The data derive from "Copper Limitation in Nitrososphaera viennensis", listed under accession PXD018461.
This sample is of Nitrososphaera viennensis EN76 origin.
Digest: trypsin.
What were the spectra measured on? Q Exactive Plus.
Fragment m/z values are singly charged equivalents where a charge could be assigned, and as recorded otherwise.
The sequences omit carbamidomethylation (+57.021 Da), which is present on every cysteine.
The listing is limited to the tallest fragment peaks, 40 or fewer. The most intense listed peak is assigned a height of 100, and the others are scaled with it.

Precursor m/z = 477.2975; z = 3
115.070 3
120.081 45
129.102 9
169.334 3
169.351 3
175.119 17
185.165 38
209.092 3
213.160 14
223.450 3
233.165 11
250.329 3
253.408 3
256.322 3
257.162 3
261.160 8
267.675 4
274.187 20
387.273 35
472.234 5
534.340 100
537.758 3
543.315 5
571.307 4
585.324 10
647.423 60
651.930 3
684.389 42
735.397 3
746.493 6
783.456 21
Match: LVDKEVVLFLVR, 0.99
Formula: C68H116N16O17 | Precursor mass error: +0.2 ppm | Explained intensity: 89% | Bond coverage: 8 of 11 | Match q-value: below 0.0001 | Organism: Nitrososphaera viennensis | Measured neutral mass: 1428.871 Da
Peak labels: 534.340 -> y4 | 647.423 -> y5 | 120.081 -> F immonium | 684.389 -> b6 | 185.165 -> a2 | 387.273 -> y3 | 783.456 -> b7 | 274.187 -> y2 | 175.119 -> y1 | 213.160 -> b2 | 233.165 -> LF-CO internal | 585.324 -> b5 | 261.160 -> LF internal | 746.493 -> y6 | 267.675 -> y4^2 | 257.162 -> y2-NH3